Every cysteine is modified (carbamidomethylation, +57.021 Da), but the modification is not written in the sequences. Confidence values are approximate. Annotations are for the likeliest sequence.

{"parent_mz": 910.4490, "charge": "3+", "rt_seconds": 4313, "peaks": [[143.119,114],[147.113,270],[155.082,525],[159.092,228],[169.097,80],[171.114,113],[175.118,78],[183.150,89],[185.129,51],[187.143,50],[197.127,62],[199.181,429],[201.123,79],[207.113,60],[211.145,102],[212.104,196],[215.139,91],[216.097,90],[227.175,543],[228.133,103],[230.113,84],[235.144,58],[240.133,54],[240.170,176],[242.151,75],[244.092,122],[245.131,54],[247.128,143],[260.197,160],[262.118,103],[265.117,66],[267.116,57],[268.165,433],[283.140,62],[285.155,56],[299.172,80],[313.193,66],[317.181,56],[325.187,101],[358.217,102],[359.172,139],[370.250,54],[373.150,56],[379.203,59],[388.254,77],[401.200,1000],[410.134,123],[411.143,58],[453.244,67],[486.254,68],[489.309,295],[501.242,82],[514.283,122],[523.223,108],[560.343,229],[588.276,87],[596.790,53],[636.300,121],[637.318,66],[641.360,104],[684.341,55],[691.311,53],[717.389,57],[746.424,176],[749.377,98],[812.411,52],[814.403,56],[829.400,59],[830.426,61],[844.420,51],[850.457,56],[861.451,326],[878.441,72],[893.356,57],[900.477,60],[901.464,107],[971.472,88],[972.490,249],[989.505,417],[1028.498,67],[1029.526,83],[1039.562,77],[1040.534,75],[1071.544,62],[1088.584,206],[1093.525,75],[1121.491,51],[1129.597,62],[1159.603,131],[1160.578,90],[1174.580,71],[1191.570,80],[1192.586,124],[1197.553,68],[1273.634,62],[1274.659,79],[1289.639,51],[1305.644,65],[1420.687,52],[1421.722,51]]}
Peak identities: 147.113: y1 +K; 260.197: y2 +I; 388.254: y3 +Q; 489.309: y4 +T; 560.343: y5 +A; 746.424: y6 +W; 861.451: y7 +D; 989.505: y8 +Q; 1088.584: y9 +V; 1159.603: y10 +A; 1273.634: y11 +N; 227.175: b2 +IL; 358.217: b3 +M; 636.300: b5 +YD; 749.377: b6 +I; 1093.525: b9 +TNE; 844.420: y7-NH3; 972.490: y8-NH3; 486.254: y8-H2O++; 1071.544: y9-NH3; 199.181: a2; 285.155: int. NAV; 299.172: int. AVQ; 359.172: int. WAT; 373.150: int. DWA; 523.223: int. LMYD; 159.092: imm. W
Sequence: ILMYDITNEESFNAVQDWATQIK [99%]
Molecular formula: C122H185N29O40S; Bonds covered: 16 of 22; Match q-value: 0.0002; Protein: Ras-related protein Rab-3B (RAB3B, P20337); Neutral mass: 2728.325 Da; Peptide ends: one end was not made by the enzyme

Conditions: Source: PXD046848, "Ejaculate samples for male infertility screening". The sample analysed here came from Homo sapiens. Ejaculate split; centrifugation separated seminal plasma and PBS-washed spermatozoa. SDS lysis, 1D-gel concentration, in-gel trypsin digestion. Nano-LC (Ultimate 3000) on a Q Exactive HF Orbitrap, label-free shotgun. Peptides were produced with trypsin as the protease. The spectra were recorded on Q Exactive HF.